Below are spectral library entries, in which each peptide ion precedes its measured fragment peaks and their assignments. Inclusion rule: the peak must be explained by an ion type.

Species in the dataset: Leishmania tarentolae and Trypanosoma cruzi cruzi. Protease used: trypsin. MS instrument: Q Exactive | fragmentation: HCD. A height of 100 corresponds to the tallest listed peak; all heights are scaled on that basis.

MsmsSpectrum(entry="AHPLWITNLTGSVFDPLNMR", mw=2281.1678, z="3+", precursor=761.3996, peakList={630.340: (100, "y5+"), 209.103: (43, "b2+"), 892.436: (40, "y7+"), 933.495: (19, "b8+"), 1135.560: (14, "y10+"), 718.404: (13, "b6+"), 745.367: (12, "y6+"), 605.319: (10, "b5+"), 397.224: (8, "int(PLW)"), 159.092: (8, "immonium W"), 1047.588: (7, "b9+ iso1"), 175.119: (7, "y1+"), 419.242: (7, "b4+"), 181.109: (7, "a2+"), 1046.578: (7, "b9+"), 211.145: (6, "int(PL)"), 1078.547: (6, "y9+"), 991.500: (6, "y8+"), 183.150: (6, "int(PL-CO)"), 801.444: (5, "b7-H2O+"), 510.307: (5, "int(PLWI)"), 306.159: (5, "b3+"), 403.180: (4, "y3-NH3+"), 216.098: (4, "int(TN)"), 329.181: (4, "int(ITN)"), 613.316: (4, "y5-NH3+"), 420.202: (4, "y3+")})
Estimated confidence: 99%

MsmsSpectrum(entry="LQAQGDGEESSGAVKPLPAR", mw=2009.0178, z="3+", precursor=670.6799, peakList={242.150: (100, "b2+"), 553.345: (75, "y5+"), 313.186: (29, "b3+"), 225.124: (22, "b2-NH3+"), 681.439: (22, "y6+"), 343.208: (21, "y3+"), 200.103: (21, "int(QA)"), 884.953: (16, "y18++"), 175.119: (14, "y1+"), 785.405: (14, "y16++"), 995.605: (13, "y10+"), 1211.674: (10, "y12+"), 214.156: (9, "a2+"), 1569.794: (8, "y16+"), 908.570: (8, "y9+"), 780.507: (8, "y7+"), 301.113: (5, "int(QGD)")})
Estimated confidence: 99%

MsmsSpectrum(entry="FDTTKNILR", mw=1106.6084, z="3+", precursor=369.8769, peakList={120.081: (100, "immonium F"), 515.330: (15, "y4+"), 175.120: (8, "y1+"), 86.097: (7, "immonium L/I"), 643.427: (7, "y5+"), 288.203: (6, "y2+"), 84.081: (6, "immonium K-NH3"), 235.108: (6, "a2+"), 401.287: (5, "y3+"), 744.475: (4, "y6+"), 263.103: (3, "b2+"), 230.150: (3, "int(TK)"), 175.107: (2, "int(TT-CO)"), 88.040: (1, "immonium D"), 203.102: (1, "int(TT)"), 480.780: (1, "y8++"), 271.176: (1, "y2-NH3+")})
Estimated confidence: 99%